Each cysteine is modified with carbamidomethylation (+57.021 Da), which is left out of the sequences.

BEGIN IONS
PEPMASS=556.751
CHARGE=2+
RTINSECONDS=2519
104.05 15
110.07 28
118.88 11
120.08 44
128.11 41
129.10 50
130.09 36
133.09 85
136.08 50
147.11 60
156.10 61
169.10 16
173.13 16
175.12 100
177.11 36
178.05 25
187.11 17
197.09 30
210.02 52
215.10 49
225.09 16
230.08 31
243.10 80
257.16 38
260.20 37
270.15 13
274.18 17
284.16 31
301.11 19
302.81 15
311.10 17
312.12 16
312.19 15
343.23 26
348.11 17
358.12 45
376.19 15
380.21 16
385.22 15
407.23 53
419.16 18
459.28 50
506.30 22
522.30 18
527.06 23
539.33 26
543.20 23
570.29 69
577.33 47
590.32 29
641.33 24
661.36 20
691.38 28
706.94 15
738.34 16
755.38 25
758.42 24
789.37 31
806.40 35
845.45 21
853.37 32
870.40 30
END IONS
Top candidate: [Formyl]-DVDNAYM[Oxidation]IK (90%)
Mods: formylation on the N-terminus and oxidation on M7 | Molecular formula: C47H73N11O18S | Calculated monoisotopic mass: 1111.4856 Da | Intensity explained: 45% | Backbone bonds with an ion: 7 of 8 | Protein match: Keratin, type II cytoskeletal 2 epidermal (KRT2, P35908) | Residues: 288-296 | Stretches of unproven order: D1-V2
Matched peaks:
- 104.05: M immonium
- 129.10: y1-18
- 130.09: y1-17
- 136.08: Y immonium
- 147.11: y1
- 215.10: a2
- 225.09: b2-18
- 243.10: b2
- 260.20: y2
- 301.11: int. DNA
- 343.23: y3-64
- 358.12: b3
- 407.23: y3
- 506.30: y4-64
- 543.20: b5
- 570.29: y4
- 577.33: y5-64
- 641.33: y5
- 691.38: y6-64
- 738.34: y6-17
- 755.38: y6
- 806.40: y7-64
- 853.37: y7-17
- 870.40: y7

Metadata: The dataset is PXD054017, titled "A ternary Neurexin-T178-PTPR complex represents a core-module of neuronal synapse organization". Species in the dataset: Mus musculus and Rattus norvegicus. The sample: genotype: T178B knockdown (shRNA); treatment: affinity purification with anti-PTPRS; method: Q Exactive HF-X, HCD top25. The protease used was trypsin.